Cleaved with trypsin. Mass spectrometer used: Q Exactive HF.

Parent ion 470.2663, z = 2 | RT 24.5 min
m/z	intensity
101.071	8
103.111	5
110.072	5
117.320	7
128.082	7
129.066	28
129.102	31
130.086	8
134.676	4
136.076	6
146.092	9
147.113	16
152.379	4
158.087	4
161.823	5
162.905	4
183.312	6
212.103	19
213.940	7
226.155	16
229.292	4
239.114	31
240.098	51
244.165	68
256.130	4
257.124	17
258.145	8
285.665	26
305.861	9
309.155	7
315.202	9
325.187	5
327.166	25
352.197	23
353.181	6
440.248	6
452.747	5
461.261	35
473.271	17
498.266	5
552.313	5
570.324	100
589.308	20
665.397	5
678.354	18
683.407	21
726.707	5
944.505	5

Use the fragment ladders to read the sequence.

For precursor m/z 470.2663 and charge 2+: neutral mass 938.518 Da.

Reading the y ions from the C-terminus, with water plus a proton (19.018) as the start:
y1 147.113: +128.095 = K
y2 244.165: +97.052 = P
y3 315.202: +71.037 = A
y5 473.271: +158.069 = maybe A + S, or G + T; order not shown
y6 570.324: +97.053 = P
y7 683.407: +113.083 = L/I
Last y -> MH+ (whole peptide): 256.12 = perhaps Q + Q

Result: (256.12 Da)LP(158.069 Da)APK, incomplete where a mass is shown. Read L as L or I.

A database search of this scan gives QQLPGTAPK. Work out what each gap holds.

QQ accounts for the 256.12 gap (calc. 256.117).
GT accounts for the 158.069 gap (calc. 158.069).
Peptide mass: 938.519 Da (calculated).

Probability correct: 99%
Interpreted peaks: y6 = 570.32, y2 = 244.17, b2-NH3 = 240.10, prec-H2O++ = 461.26, b2-H2O = 239.11, y1-H2O = 129.10, y6++ = 285.67, int. PGTA = 327.17, b3-H2O = 352.20, y7 = 683.41, b7-H2O = 678.35, y5 = 473.27, b2 = 257.12, y1 = 147.11, y2-H2O = 226.16, y3 = 315.20, y1-NH3 = 130.09, a1 = 101.07, b3-NH3 = 353.18, y7-H2O = 665.40, y6-H2O = 552.31, int. PGT = 256.13